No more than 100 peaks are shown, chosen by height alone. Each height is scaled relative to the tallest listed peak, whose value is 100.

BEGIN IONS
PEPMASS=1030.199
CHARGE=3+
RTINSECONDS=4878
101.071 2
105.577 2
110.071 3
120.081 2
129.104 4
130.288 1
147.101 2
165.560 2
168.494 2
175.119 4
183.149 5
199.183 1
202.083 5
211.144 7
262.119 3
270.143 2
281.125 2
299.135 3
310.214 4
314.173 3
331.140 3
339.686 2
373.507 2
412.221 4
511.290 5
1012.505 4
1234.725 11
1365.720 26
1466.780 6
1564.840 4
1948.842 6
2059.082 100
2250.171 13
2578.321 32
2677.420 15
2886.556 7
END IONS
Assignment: NSPLVSQLSLFDIAHTPGVAADLSHIETR
Estimated probability: 90%
Mods: none
Elemental formula: C136H218N38O44
Monoisotopic mass: 3087.5989 Da
Matched intensity: 46%
Backbone bonds with an ion: 8 of 28
Neutral mass: 3087.575 Da
Residues whose order the peaks leave open: N1-S2, S6-L8, S9-H15, P17-T28
Peak identities:
- y1+, 175.119
- y13+, 1365.720
- y14+, 1466.780
- y21+, 2250.171
- y24+, 2578.321
- y25+, 2677.420
- b2+, 202.083
- b3+, 299.135
- b4+, 412.221
- b5+, 511.290
- b3-H2O+, 281.125
- int. PL-CO, 183.149
- int. PL, 211.144
- int. PLV, 310.214
- imm Q, 101.071
- imm H, 110.071
- imm F, 120.081

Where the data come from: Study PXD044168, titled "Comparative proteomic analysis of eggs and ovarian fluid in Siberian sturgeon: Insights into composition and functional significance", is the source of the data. Sample species: Acipenser baerii. Digestion of the proteins employed trypsin. Spectra from Orbitrap Exploris 480.